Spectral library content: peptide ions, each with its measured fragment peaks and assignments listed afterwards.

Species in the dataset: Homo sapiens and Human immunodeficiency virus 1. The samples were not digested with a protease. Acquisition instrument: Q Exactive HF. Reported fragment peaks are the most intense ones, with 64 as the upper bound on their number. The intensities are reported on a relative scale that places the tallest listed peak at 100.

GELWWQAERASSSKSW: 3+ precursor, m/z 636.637
132.080 13 | 136.076 17 | 141.066 21 | 141.102 17 | 159.077 28 = a2+ | 159.092 93 = W immonium | 165.055 7 | 170.060 12 | 182.081 13 | 187.071 53 = b2+
187.087 10 = y1-H2O+ | 188.071 10 | 205.097 17 = y1+ | 214.097 14 | 245.129 8 = y4-H2O++ | 272.161 6 = a3+ | 272.176 19 = LW-CO internal | 286.119 9 | 292.129 36 = y2+ | 298.119 9
300.156 28 = b3+ | 300.171 20 = LW internal | 304.129 13 | 315.145 9 = WQ internal | 336.102 8 | 345.171 11 = WW-CO internal | 373.166 10 = WW internal | 373.224 15 | 409.708 7 | 420.224 7 = y3+
431.261 10 | 441.213 8 | 457.121 15 | 458.240 8 = a4+ | 486.235 16 = b4+ | 536.287 13 | 574.287 6 | 746.380 6 | 817.417 18 | 818.410 32
829.397 6 | 904.449 7 | 908.460 10 = y8+ | 927.465 9 | 928.447 9 | 945.475 25 | 965.477 8 | 1003.459 12 | 1013.505 9 | 1032.507 11
1037.503 10 = y9+ | 1108.539 43 = y10+ | 1131.555 41 | 1182.565 9 | 1189.540 6 | 1200.575 11 | 1218.586 54 = y11-H2O+ | 1236.598 52 = y11+ | 1317.636 15 | 1387.651 10
1404.666 31 = y12-H2O+ | 1422.676 100 = y12+ | 1608.755 41 = y13+ | 1721.839 8 = y14+
Confidence: 0.99